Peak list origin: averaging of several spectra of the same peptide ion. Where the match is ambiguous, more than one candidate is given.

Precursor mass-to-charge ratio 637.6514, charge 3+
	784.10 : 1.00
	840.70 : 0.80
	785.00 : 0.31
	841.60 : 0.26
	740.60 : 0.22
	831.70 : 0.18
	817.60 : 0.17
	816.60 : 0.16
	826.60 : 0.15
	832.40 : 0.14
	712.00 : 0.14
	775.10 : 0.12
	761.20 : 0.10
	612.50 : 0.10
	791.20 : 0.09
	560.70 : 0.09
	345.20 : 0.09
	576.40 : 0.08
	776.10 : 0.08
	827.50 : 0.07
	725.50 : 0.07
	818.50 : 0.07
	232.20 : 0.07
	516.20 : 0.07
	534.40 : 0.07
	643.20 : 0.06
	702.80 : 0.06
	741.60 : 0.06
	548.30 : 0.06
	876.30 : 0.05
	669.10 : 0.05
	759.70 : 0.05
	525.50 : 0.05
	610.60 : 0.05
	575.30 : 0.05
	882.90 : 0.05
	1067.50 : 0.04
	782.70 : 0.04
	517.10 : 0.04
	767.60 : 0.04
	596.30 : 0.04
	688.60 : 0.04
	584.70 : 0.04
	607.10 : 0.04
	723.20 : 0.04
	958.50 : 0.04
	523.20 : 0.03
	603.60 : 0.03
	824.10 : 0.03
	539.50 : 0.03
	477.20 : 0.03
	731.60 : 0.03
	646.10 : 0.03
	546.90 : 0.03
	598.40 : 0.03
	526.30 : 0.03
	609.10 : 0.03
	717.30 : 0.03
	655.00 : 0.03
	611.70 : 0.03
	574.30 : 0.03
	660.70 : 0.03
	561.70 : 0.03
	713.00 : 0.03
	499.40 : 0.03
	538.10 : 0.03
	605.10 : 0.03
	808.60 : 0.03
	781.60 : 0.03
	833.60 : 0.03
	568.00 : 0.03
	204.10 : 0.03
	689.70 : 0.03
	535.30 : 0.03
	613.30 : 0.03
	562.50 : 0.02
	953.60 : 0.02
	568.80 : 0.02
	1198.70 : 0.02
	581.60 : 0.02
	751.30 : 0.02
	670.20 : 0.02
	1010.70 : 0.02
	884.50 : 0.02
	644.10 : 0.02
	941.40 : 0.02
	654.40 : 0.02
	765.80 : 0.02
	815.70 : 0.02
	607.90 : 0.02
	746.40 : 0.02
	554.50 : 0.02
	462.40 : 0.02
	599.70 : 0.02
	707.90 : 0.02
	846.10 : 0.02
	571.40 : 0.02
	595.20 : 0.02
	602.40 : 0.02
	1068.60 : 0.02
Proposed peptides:
1. C(+57.02)AISGHSMGGHGALIMALK: almost certain
Monoisotopic mass: 1909.9325 Da; Species: Escherichia coli
Peak identities: {"462.40": "y4", "688.60": "y6", "759.70": "y7", "816.60": "y8", "953.60": "y9", "1010.70": "y10", "1198.70": "y12", "712.00": "y14^2+", "740.60": "y15^2+", "784.10": "y16^2+", "840.70": "y17^2+", "560.70": "y17^3+", "232.20": "b2", "345.20": "b3", "958.50": "b10", "612.50": "b13^2+", "791.20": "b16^2+", "826.60": "b17^2+", "775.10": "y16-18^2+", "831.70": "y17-18^2+", "817.60": "b17-18^2+"}

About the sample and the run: The analysed material came from Escherichia coli. Spectra were acquired by CID fragmentation. The fragment scans are low resolution (about ±0.5 m/z).